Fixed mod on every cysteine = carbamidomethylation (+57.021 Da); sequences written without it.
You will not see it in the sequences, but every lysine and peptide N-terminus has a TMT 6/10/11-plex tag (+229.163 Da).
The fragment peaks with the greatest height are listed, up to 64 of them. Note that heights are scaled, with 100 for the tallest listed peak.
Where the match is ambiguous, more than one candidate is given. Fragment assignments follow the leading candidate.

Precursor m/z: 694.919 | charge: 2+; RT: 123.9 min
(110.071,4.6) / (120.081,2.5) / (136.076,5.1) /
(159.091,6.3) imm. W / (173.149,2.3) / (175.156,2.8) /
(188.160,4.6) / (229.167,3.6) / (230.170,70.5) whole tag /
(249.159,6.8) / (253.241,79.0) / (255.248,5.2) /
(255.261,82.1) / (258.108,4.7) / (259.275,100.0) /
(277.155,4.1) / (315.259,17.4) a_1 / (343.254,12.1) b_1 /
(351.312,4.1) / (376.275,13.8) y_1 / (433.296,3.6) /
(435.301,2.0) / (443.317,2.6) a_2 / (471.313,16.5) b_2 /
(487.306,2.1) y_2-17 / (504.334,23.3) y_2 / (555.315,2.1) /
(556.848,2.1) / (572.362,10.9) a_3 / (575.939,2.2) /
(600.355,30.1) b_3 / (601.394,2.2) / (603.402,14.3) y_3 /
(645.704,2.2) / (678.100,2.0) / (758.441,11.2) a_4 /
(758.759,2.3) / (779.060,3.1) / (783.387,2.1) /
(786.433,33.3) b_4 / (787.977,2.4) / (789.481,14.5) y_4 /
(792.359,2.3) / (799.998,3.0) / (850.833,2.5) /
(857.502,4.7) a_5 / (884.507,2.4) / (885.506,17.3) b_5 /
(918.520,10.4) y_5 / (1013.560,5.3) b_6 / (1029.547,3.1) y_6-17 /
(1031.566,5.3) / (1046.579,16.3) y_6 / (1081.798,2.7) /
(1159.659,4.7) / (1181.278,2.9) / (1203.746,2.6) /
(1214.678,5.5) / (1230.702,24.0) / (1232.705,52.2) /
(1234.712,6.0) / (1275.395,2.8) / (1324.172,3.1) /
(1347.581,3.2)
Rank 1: IQEWVQK
How sure: 99%
Runners-up: n/a
Modified residues: only the fixed ones
Elemental formula: C59[13C]8H107N13[15N]2O16
Calculated monoisotopic mass: 1387.8229 Da
Matched intensity: 42%
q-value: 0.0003
Protein match: Dynein heavy chain, axonemal (MGAL_10B085544, A0A8B6FT09)
Protein positions: 1621-1627
Neutral mass: 1387.823 Da
Order taken from the database: none

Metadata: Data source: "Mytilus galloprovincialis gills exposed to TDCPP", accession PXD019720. The sample material stems from Mytilus galloprovincialis. Experimental condition: run type: fraction series; material: gills; mixed conditions: control, solvent control (acetone) and TDCPP 10 µg/L at 7 and 28 days; extract: high pH reversed-phase peptide fraction; fraction: fraction 6. Proteins were proteolysed with trypsin. The mass spectrometer was LTQ Orbitrap Elite.